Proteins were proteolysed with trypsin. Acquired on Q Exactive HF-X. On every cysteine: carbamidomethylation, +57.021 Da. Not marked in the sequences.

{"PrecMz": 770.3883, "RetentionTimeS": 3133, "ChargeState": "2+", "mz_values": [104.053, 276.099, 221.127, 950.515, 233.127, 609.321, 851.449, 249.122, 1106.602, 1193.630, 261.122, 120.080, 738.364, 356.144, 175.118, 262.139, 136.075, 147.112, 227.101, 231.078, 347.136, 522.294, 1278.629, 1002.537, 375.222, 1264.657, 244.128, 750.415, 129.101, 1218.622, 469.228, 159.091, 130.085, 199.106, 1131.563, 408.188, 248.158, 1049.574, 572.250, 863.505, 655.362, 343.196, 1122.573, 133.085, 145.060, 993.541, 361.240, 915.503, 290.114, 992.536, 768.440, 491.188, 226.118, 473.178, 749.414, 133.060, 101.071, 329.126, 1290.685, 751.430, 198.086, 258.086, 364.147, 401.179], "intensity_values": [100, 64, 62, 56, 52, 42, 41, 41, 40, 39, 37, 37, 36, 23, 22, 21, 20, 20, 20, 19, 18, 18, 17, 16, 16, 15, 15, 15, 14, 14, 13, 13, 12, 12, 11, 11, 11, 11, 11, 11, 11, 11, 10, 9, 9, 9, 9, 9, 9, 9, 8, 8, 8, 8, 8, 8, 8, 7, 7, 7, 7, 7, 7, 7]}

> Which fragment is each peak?
147.112  y1 +K
262.139  y2 +D
375.222  y3 +L
522.294  y4 +F
609.321  y5 +S
738.364  y6 +E
851.449  y7 +I
950.515  y8 +V
1049.574  y9 +V
1106.602  y10 +G
1193.630  y11 +S
1264.657  y12 +A
145.060  b2 +SG
276.099  b3 +M
347.136  b4 +A
491.188  b6 +SG
1278.629  b13
129.101  y1-H2O
130.085  y1-NH3
244.128  y2-H2O
258.086  b3-H2O
329.126  b4-H2O
473.178  b6-H2O
572.250  b7-H2O
290.114  internal MAS
343.196  internal SGVV
364.147  internal ESF
104.053  imm. M
120.080  imm. F

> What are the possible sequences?
SGMASGVVIESFLDK
Probability correct: 0.99
Other candidates: nothing close

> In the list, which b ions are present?
b2, b3, b4, b6 and b13.

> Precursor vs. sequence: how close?
With a calculated m/z of 770.3898, the error comes to -1.9 ppm.